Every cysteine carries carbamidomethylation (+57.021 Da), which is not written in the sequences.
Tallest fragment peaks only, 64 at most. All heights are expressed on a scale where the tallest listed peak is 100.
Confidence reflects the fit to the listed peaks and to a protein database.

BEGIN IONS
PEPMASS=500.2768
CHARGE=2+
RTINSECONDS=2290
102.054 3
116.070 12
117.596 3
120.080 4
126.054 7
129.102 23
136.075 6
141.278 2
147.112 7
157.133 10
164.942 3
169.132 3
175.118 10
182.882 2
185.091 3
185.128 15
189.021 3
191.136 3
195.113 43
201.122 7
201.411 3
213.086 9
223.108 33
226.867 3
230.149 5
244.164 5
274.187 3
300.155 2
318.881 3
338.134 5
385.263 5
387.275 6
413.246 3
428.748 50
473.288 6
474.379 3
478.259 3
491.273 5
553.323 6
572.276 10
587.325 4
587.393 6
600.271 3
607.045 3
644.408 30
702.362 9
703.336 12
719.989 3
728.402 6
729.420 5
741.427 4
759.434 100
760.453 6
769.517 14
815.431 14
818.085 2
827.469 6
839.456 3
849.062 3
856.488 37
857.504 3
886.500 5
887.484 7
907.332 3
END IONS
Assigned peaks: 175.12: y1 | 274.19: y2 | 387.28: y3 | 587.39: y5 | 644.41: y6 | 759.43: y7 | 856.49: y8 | 428.75: y8++ | 741.43: y7-H2O | 839.46: y8-NH3 | 223.11: b2-H2O | 338.13: b3-H2O | 116.07: a1 | 491.27: prec-H2O++ | 185.09: internal PD-CO | 201.12: internal SL | 213.09: internal PD
Best hit: (+42.01)-TPDGSLLVR
Confidence in the match: 0.99
Could also be: none
Formula: C43H74N12O15
Precursor error: -0.6 ppm
Matched intensity: 52%
Bonds covered: 7 of 8
Source protein: IgGFc-binding protein (FCGBP, Q9Y6R7)
Position in protein: 5333-5341
Taxon: Homo sapiens
Order taken from the database: S5-L6

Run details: The biological material was derived from Homo sapiens. Cleavage enzyme: trypsin. The technique used to fragment the peptides was HCD.